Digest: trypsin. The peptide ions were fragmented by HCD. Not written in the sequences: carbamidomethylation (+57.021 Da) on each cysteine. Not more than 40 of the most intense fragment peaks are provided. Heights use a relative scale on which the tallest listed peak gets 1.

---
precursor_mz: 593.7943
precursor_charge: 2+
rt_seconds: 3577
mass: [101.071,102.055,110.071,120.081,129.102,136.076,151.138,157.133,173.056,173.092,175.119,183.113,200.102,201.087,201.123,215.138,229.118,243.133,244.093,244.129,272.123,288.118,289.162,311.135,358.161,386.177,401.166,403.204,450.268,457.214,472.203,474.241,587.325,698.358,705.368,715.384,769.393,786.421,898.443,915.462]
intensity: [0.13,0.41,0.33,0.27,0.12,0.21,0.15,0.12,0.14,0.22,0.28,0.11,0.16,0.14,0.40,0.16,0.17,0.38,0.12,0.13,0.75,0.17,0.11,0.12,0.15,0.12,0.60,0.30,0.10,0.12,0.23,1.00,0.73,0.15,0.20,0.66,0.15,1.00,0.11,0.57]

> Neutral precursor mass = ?
(m/z − 1.00728) × 2 = 1185.574 Da.

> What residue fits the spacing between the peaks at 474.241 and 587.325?
The step is 113.084; leucine or isoleucine (L/I) has residue mass 113.084 and matches it.

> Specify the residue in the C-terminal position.
R, arginine.

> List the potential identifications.
[Carbamyl]-DIEAQIANNR
Confidence in the match: 99%

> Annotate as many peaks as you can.
101.071 is Imm-Q, 102.055 is Imm-E, 173.092 is int EA-CO, 175.119 is y1, 200.102 is int AQ, 201.087 is int EA, 215.138 is int IE-CO, 243.133 is int IE, 244.129 is a2, 272.123 is b2, 289.162 is y2, 386.177 is y3-NH3, 401.166 is b3, 403.204 is y3, 457.214 is y4-NH3, 472.203 is b4, 474.241 is y4, 587.325 is y5, 698.358 is y6-NH3, 715.384 is y6, 769.393 is y7-NH3, 786.421 is y7, 915.462 is y8

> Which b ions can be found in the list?
b2, b3 and b4.

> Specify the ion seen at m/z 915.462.
m/z 915.462 is y8: the last 8 residues (EAQIANNR), charge 1+.

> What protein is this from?
Zinc finger CCHC domain-containing protein 7 (ZCCHC7, Q8N3Z6), residues 216 to 225.